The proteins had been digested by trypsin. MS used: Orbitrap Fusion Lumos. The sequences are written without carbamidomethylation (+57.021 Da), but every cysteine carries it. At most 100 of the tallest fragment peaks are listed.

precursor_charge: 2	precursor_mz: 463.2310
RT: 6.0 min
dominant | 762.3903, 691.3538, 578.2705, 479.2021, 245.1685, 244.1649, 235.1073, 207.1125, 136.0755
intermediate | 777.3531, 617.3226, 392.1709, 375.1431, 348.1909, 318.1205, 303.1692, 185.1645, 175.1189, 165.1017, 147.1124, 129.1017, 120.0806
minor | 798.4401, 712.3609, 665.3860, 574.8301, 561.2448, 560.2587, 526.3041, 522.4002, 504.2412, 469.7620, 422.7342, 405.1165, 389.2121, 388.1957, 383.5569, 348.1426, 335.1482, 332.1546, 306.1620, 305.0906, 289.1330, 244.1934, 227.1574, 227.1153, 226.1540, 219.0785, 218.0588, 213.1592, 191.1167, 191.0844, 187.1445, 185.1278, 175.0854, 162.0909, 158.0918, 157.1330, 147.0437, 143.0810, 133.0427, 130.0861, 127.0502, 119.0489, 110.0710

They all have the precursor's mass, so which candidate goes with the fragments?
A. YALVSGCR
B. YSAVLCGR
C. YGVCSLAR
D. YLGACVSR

A

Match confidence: 0.99
Matched peaks: 133.0427 is Imm-C(cam), 136.0755 is Imm-Y, 157.1330 is int. AL-CO, 158.0918 is y1-NH3, 175.1189 is y1, 185.1278 is int. AL, 185.1645 is int. LV-CO, 207.1125 is a2, 213.1592 is int. LV, 218.0588 is int. GC, 235.1073 is b2, 305.0906 is int. SGC, 318.1205 is y2-NH3, 335.1482 is y2, 348.1909 is b3, 375.1431 is y3-NH3, 392.1709 is y3, 479.2021 is y4, 560.2587 is y5-H2O, 561.2448 is y5-NH3, 578.2705 is y5, 691.3538 is y6, 762.3903 is y7